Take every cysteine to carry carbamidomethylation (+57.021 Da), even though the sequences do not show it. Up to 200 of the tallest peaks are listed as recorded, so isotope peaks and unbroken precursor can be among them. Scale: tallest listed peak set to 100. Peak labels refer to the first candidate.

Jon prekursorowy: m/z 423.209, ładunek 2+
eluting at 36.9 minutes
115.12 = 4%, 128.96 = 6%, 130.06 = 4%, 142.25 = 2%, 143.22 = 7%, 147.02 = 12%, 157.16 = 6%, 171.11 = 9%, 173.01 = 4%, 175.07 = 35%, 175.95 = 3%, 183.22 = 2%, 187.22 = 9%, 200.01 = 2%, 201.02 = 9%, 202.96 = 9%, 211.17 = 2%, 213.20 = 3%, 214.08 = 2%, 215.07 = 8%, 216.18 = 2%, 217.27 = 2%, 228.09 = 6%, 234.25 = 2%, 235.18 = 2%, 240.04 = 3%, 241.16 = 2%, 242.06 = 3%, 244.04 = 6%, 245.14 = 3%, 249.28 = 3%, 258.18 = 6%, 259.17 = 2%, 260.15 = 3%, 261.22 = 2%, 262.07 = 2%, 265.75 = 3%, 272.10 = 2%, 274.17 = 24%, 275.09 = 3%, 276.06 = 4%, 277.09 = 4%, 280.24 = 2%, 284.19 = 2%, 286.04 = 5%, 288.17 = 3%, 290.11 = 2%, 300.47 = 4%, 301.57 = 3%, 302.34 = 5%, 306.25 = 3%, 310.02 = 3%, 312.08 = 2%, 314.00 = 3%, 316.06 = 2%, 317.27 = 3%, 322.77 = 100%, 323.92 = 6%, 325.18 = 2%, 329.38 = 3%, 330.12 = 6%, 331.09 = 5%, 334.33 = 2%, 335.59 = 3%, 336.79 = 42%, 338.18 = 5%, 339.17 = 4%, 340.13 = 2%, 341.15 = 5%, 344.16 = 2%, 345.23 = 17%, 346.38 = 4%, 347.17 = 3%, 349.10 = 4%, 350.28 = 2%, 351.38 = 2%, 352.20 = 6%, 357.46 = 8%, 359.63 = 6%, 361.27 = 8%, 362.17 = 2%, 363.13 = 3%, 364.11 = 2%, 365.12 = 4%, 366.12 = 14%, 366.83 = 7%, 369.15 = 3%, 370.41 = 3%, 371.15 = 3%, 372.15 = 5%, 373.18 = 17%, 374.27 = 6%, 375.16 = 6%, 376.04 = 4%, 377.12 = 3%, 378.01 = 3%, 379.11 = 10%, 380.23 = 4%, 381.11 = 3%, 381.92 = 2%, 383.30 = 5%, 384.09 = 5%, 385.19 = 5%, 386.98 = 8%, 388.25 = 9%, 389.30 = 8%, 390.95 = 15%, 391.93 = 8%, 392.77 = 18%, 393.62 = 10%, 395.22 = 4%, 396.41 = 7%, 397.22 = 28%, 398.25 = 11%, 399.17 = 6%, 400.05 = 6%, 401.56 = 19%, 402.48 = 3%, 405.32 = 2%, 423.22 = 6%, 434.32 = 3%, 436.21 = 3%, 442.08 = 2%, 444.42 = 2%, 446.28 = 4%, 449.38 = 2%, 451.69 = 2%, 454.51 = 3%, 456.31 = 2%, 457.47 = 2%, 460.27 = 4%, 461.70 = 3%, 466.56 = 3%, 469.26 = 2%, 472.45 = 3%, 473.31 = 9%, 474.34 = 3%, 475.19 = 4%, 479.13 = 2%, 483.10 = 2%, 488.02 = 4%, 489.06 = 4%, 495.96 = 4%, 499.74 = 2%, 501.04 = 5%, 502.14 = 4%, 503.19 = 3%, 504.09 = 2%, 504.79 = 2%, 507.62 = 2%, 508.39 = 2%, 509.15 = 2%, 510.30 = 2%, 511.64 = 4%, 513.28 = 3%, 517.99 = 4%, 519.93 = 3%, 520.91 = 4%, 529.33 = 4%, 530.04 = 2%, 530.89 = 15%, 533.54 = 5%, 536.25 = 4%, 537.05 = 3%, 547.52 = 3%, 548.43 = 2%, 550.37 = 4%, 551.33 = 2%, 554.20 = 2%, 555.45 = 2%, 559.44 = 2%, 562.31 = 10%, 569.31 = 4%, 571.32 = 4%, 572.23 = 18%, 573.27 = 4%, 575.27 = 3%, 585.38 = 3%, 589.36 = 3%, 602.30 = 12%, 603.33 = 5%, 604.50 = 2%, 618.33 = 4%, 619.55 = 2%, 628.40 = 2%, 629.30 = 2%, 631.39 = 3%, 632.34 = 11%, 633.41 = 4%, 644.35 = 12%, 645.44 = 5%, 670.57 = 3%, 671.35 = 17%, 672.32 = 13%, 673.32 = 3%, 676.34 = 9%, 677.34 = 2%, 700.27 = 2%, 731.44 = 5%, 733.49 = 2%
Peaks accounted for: 175.07 is y1, 274.17 is y2, 345.23 is y3, 473.31 is y4, 602.30 is y5, 373.18 is b3, 572.23 is b5, 671.35 is b6, 374.27 is b3 iso1, 474.34 is y4 iso1, 573.27 is b5 iso1, 603.33 is y5 iso1
Top candidate: (+43.01)-AEEQAVR
Reliability: probable, 90%
PTMs: carbamylation on the N-terminus | Elemental formula: C33H56N12O14 | Calculated monoisotopic mass: 844.4039 Da | Share of listed intensity explained: 15% | Bond coverage: 5 of 6 | Protein: Plectin (PLEC, Q15149) | Protein positions: 1816-1822 | Species: Homo sapiens | Observed mass: 844.403 Da | Order not fixed by the main ion series: A1-E2

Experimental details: The sample was sourced from Homo sapiens. Conditions of this sample: strain: 38HK (HPV38 E6/E7-transformed keratinocytes); material: nuclear protein extract; extract: tandem affinity purification (IgG then calmodulin). Proteolysis: trypsin. Recorded with CID fragmentation (instrument: LTQ Orbitrap Elite). Low-resolution MS/MS; allow 0.5 m/z on fragment masses.